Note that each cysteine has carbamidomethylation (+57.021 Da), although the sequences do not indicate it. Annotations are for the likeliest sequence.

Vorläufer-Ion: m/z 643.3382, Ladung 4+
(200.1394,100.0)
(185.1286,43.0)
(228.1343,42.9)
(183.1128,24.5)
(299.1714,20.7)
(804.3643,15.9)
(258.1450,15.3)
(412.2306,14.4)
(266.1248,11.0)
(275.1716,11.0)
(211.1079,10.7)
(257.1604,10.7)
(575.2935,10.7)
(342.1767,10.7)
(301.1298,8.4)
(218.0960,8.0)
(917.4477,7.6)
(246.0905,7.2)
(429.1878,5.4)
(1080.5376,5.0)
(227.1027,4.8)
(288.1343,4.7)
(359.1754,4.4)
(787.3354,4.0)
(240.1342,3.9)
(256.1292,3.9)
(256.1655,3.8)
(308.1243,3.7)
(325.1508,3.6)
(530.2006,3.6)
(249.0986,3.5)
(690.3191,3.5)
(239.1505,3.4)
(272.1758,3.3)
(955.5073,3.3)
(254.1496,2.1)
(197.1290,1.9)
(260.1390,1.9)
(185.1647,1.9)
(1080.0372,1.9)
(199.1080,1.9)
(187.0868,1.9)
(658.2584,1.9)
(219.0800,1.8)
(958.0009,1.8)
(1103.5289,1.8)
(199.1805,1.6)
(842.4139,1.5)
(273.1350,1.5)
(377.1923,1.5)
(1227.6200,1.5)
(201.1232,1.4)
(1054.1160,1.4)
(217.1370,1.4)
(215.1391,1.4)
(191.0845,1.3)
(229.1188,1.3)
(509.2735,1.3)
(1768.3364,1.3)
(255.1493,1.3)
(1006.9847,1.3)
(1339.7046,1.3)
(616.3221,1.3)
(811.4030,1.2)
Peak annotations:
185.13 → b2
299.17 → b3
804.36 → y6
258.15 → y2-NH3
412.23 → y3
275.17 → y2
257.16 → y2-H2O
575.29 → y4
342.18 → internal-NIN
917.45 → y7
429.19 → internal-YHQ
359.18 → internal-INM
787.34 → y6-NH3
530.20 → internal-NDYH
690.32 → y5
1103.53 → y8
509.27 → b5-NH3
Best hit: AININMLTRPELTWLNDYHQK (0.90)
Formula: C115H180N32O33S
Precursor error: +4.9 ppm
Neutral mass: 2569.324 Da
Order taken from the database: A1-I2, I4-T13, Q20-K21

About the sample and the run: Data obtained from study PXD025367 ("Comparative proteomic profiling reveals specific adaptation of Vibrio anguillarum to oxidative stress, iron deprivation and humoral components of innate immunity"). Sample species: Vibrio anguillarum. The study examines how the fish pathogen Vibrio anguillarum adapts its proteome to conditions mimicking vibriosis: growth phase, oxidative stress, iron limitation and exposure to salmon serum (complement). Cell pellets and secretomes were profiled by label-free proteomics. The protein sample was treated with trypsin for digestion. The fragmentation method was HCD, and the measurements were made on Q Exactive.